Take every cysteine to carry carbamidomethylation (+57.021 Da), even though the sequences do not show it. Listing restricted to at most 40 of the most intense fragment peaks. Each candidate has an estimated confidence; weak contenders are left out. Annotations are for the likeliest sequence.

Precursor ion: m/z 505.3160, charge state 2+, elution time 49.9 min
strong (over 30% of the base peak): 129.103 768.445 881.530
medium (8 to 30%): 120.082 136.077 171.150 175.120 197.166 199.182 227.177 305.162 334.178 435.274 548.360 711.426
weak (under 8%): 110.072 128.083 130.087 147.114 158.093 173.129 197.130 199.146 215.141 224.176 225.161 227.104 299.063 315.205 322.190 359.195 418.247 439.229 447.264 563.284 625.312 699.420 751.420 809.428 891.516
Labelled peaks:
| m/z | ion |
|---|---|
| 175.12 | y1 +R |
| 322.19 | y2 +F |
| 435.27 | y3 +L |
| 548.36 | y4 +L |
| 711.43 | y5 +Y |
| 768.45 | y6 +G |
| 881.53 | y7 +L |
| 158.09 | y1-NH3 |
| 305.16 | y2-NH3 |
| 418.25 | y3-NH3 |
| 751.42 | y6-NH3 |
| 224.18 | b2-H2O |
| 225.16 | b2-NH3 |
| 199.18 | internal LL-CO |
| 227.18 | internal LL |
| 334.18 | internal LGY |
| 447.26 | internal LGYL |
| 120.08 | imm. F |
| 136.08 | imm. Y |
Peptide call: KLGYLLFR (confidence 99%)
Mods: none | Monoisotopic mass: 1008.6120 Da | Precursor mass error: +5.4 ppm | Share of listed intensity explained: 61% | Bonds covered: 7 of 7

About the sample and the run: Biological source: Homo sapiens. The technique used to fragment the peptides was HCD.